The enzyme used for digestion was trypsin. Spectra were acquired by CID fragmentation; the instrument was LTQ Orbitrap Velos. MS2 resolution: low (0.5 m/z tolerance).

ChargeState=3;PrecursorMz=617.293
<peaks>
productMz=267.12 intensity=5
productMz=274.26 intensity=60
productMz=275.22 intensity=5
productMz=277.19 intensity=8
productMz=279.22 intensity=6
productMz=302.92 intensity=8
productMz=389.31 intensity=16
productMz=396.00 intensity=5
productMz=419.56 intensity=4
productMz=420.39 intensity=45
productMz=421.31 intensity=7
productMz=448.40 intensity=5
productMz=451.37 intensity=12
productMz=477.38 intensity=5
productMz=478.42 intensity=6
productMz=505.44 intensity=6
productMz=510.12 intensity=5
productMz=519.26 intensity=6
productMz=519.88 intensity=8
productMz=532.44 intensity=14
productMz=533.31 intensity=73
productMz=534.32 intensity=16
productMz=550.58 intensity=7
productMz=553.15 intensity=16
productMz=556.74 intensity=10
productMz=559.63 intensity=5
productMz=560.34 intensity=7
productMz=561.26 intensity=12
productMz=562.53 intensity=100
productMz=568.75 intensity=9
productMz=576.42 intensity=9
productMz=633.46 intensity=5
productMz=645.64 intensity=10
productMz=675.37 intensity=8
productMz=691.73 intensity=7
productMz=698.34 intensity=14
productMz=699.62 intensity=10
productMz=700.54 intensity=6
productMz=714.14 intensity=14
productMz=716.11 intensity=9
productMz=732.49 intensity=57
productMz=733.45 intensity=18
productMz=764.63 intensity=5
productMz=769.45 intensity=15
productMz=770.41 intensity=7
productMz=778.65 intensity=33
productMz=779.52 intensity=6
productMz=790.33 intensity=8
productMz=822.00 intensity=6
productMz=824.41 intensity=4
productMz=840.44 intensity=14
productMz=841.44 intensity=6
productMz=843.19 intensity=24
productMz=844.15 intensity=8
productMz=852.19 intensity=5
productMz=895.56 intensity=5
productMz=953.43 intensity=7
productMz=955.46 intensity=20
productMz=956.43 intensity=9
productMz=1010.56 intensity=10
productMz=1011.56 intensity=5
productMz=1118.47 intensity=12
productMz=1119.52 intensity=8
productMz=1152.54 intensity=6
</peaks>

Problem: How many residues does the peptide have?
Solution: Residue count: 13.

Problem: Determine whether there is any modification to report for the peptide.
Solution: Yes, the peptide has an iTRAQ 8-plex tag on the N-terminus.

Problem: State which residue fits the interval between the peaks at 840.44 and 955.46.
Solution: Gap 115.02: aspartate (D), residue mass 115.03.

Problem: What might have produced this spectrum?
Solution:
- (+304.21)-DLAQYDAAHHEEF	0.99

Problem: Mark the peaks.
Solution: y2-H2O (277.19), b3++ (302.92), b1 (420.39), b1 iso1 (421.31), y8++ (478.42), a2 (505.44), b7-H2O++ (532.44), b2 (533.31), b2 iso1 (534.32), y4 (561.26), b12+++ (562.53), a3 (576.42), b9++ (645.64), y5 (698.34), b10++ (714.14), y12++ (716.11), b4 (732.49), b4 iso1 (733.45), y6 or b11-H2O++ (769.45), b11++ (778.65), y7 (840.44), y7 iso1 (841.44), b12++ (843.19), b5 (895.56), y8 (955.46), y8 iso1 (956.43), b6 (1010.56), b6 iso1 (1011.56), y9 (1118.47), y9 iso1 (1119.52), b8 (1152.54)

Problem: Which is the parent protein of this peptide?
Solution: Nucleobindin-1 (Nucb1, Q63083, Rattus norvegicus), residues 163 to 175.